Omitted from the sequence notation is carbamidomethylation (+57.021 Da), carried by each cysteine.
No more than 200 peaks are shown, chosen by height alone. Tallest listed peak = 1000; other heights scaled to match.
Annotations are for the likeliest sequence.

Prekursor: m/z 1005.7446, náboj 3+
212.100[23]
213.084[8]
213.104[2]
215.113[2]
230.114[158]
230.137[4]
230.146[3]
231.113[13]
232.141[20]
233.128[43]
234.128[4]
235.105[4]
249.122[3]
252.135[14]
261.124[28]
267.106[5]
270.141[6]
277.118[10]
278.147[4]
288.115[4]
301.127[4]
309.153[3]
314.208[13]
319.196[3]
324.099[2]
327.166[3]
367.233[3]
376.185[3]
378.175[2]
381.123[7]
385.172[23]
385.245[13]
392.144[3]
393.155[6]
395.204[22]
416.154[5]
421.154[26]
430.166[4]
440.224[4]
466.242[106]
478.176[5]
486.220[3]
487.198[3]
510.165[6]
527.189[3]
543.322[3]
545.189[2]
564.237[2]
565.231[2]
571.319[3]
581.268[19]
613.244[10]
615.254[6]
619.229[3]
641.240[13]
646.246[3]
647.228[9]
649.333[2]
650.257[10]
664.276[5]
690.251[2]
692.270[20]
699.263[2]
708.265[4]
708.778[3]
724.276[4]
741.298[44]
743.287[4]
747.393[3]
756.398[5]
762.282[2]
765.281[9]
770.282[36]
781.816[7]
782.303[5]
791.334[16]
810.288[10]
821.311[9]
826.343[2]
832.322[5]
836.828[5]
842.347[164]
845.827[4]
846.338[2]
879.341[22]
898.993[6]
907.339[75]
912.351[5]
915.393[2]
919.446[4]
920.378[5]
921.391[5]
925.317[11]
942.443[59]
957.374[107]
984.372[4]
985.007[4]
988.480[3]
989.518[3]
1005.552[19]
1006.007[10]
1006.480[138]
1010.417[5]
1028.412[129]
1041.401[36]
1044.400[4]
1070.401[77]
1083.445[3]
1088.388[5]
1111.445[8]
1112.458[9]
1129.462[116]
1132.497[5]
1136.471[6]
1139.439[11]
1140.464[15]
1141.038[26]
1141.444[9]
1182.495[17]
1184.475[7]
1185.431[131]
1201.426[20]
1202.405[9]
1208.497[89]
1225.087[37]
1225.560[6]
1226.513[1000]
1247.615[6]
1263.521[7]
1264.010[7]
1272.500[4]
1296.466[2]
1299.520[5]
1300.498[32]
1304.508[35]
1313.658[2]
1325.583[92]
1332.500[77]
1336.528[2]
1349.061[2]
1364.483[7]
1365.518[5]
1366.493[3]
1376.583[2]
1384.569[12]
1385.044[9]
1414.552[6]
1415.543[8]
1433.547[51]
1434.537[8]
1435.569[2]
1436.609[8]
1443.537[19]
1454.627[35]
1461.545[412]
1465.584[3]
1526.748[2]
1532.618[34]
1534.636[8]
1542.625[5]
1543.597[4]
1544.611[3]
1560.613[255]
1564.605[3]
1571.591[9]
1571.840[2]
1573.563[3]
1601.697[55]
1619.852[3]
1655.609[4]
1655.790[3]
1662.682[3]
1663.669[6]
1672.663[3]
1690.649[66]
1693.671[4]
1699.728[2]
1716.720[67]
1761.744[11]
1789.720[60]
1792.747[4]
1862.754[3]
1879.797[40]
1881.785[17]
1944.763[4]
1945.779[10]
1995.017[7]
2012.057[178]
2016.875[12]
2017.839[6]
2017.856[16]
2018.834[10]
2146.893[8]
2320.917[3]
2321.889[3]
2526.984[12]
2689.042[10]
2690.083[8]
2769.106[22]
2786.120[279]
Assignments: y2 +GR at 232.141; y3 +Y at 395.204; y4 +A at 466.242; y5 +D at 581.268; y6 +C at 741.298; y7 +T at 842.347; y8 +D at 957.374; y9 +A at 1028.412; y10 +T at 1129.462; y10^2 at 565.231; y11 +P at 1226.513; y12 +V at 1325.583; y13 +E at 1454.627; y14 +F at 1601.697; y15 +D at 1716.720; y16 +Y at 1879.797; y23 at 2786.120; b2 +TQ at 230.114; b3 +P at 327.166; b5 +YC at 650.257; b10 at 1299.520; b11 +D at 1414.552; b13 +FE at 1690.649; b13^2 at 845.827; b14 +V at 1789.720; y2-17 at 215.113; y3-17 at 378.175; y5-17 at 564.237; y6-17 at 724.276; y10-18 at 1111.445; y11-18 at 1208.497; y13-18 at 1436.609; y16-17 at 1862.754; y22-17^2 at 1336.528; y23-17 at 2769.106; y23-18^2 at 1384.569; y23-17^2 at 1385.044; b3-18 at 309.153; b6-17 at 690.251; b11-17^2 at 699.263; b12-18 at 1543.597; b13-18^2 at 836.828; int(PY-28) at 233.128; int(FE-28) at 249.122; int(PY) at 261.124; int(FE) at 277.118; int(YC) at 324.099; int(FEV) at 376.185; int(YCG) at 381.123; int(PTAD) at 385.172; int(DFE) at 392.144; int(HYD) at 416.154; int(PYC) at 421.154; int(PYCG) at 478.176; int(PTADT) at 486.220; int(GYEH) at 487.198; int(CGYE) at 510.165; int(PYCGY) at 641.240; int(PYCGYE) at 770.282; b11 13C at 1415.543; b12-18 13C at 1544.611
Matches:
1. TQPYCGYEHYDFEVPTADTCDAYGR | 0.99
Modified residues: only the fixed ones; Monoisotopic mass: 3014.2123 Da; Precursor mass error: -0.1 ppm; Bond coverage: 18 of 24; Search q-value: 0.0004; From protein: NADH-quinone oxidoreductase subunit D (nqo3, A0ABY3Z3V3); Location: 266-290; Order not fixed by the main ion series: T1-Q2, Y4-C5, G6-H9, G24-R25

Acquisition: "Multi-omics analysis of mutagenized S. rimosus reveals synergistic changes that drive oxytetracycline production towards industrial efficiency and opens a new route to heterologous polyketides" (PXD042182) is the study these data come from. The sample was sourced from Streptomyces rimosus subsp. rimosus. Sample details: material: cells. The proteins were cleaved with trypsin. Mass spectrometer: Q Exactive HF. The software merged each recognised isotope cluster into one peak at charge 1.